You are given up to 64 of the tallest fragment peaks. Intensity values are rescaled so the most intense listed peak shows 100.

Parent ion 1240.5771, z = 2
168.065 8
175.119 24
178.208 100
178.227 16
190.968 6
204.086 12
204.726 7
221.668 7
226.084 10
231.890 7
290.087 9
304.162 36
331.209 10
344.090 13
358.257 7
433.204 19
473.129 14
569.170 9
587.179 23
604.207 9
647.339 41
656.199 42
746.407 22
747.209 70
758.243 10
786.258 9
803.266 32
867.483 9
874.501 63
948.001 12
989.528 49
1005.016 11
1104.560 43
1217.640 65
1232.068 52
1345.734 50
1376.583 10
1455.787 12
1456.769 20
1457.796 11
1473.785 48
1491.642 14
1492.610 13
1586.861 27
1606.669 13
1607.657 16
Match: C[+39.9949]AEENC[+57.0215]FIQKLDDKVTLEER
Confidence: 70%
Alternative assignments: none of these (prob. 30%)
Precursor neutral mass: 2479.140 Da
Fragment matches: b6 747.209, y10 1217.640, y7 874.501, precursor-NH3 2+ 1232.068, y11 1345.734, y8 989.528, y12 1473.785, y9 1104.560, y5 647.339, y2 304.162, y13 1586.861, y1 175.119, b5 587.179, y6 746.407, y12-NH3 1456.769, y3 433.204, b4 473.129, b12 1491.642, b3 344.090, b13 1606.669, y12-H2O 1455.787, b11 1376.583, b5-H2O 569.170, y14 2+ 867.483

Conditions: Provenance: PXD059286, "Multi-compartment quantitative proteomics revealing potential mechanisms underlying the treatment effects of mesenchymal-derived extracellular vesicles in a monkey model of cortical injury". Sample organism: Macaca mulatta. Conditions of this sample: material: depleted plasma; health: cortical injury of primary motor cortex; time: 14 days after injury (before second infusion). Cleaved with trypsin. Instrument: Orbitrap Fusion Lumos; fragmentation: HCD.